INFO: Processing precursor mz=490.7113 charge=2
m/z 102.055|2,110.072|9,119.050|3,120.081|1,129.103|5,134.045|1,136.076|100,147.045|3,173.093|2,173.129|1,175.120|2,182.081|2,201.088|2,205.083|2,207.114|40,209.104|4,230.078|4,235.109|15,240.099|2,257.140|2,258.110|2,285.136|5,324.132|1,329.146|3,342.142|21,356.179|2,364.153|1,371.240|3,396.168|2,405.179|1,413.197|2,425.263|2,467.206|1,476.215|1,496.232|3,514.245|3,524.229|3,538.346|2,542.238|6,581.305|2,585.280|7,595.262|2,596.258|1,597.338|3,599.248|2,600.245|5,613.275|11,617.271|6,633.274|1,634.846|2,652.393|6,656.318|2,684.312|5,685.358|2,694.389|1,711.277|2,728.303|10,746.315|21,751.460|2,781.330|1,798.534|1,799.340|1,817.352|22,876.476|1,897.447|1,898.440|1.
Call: YAEQFHAD
Reliability: confident, 99%
Not ruled out: none found
Molecular formula: C44H57N11O15
Monoisotopic mass: 979.4036 Da
Matched intensity: 74%
Bonds covered: 6 of 7
Specificity: one end was not made by the enzyme
Order not shown by the fragments: Q4-F5
Matched peaks: 102.055: immonium E, 110.072: immonium H, 120.081: immonium F, 134.045: y1, 136.076: immonium Y, 173.093: int(AE-CO), 201.088: int(AE), 205.083: y2, 207.114: a2, 209.104: int(HA), 235.109: b2, 240.099: int(EQ-H2O), 257.140: int(FH-CO), 258.110: int(EQ), 285.136: int(FH), 324.132: y3-H2O, 329.146: int(AEQ), 342.142: y3, 364.153: b3, 405.179: int(EQF), 413.197: int(QFH), 476.215: int(AEQF), 542.238: int(EQFH), 600.245: y5-NH3, 617.271: y5, 728.303: y6-H2O, 746.315: y6, 799.340: y7-H2O, 817.352: y7

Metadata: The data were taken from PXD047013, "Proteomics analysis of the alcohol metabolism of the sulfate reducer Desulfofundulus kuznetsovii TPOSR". The biological source of the sample is Desulfofundulus sp. TPOSR. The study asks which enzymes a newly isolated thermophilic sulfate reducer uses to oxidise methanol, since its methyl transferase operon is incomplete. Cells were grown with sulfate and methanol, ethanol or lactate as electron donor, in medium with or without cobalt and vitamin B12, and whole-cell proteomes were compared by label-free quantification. Sample conditions: strain: TPOSR (DSM 110707); genome: GCF_011393055.1; material: cells; time: mid-exponential phase. Proteolytic enzyme: trypsin. Which instrument and fragmentation? Orbitrap Exploris 480 and HCD.